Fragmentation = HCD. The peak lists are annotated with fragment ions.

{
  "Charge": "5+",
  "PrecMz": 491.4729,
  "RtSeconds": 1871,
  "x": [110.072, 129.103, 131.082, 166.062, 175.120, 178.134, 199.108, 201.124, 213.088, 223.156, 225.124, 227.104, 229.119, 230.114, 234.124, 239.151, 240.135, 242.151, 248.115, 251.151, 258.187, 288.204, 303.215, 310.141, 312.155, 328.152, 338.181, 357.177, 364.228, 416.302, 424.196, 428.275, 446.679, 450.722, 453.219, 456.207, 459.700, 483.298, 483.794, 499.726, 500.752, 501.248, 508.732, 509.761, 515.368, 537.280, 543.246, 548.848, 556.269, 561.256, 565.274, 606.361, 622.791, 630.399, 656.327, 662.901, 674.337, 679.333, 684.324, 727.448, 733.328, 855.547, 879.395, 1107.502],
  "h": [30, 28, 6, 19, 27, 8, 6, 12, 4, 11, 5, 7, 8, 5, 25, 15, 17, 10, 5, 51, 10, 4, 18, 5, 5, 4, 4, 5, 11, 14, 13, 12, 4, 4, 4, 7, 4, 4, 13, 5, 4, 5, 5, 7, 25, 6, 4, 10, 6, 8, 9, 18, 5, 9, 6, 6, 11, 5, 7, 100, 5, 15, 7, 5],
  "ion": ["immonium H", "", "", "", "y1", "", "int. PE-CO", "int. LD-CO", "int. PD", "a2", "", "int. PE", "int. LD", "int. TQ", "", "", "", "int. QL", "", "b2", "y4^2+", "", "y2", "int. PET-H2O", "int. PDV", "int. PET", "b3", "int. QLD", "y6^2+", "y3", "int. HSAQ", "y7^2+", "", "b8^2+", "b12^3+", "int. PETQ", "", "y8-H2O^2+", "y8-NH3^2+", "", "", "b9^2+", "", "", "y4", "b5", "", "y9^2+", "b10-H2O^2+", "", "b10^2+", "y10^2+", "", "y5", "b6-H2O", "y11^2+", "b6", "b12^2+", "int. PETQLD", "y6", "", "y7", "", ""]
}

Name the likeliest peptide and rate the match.
IHSAQHPETQLDLQKPDVIKR, probability 99%

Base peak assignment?
The m/z 727.448 peak is y6, meaning the last 6 residues (PDVIKR), charge 1+.

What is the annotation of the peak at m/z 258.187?
The m/z 258.187 peak is y4^2+, meaning the last 4 residues (VIKR), charge 2+.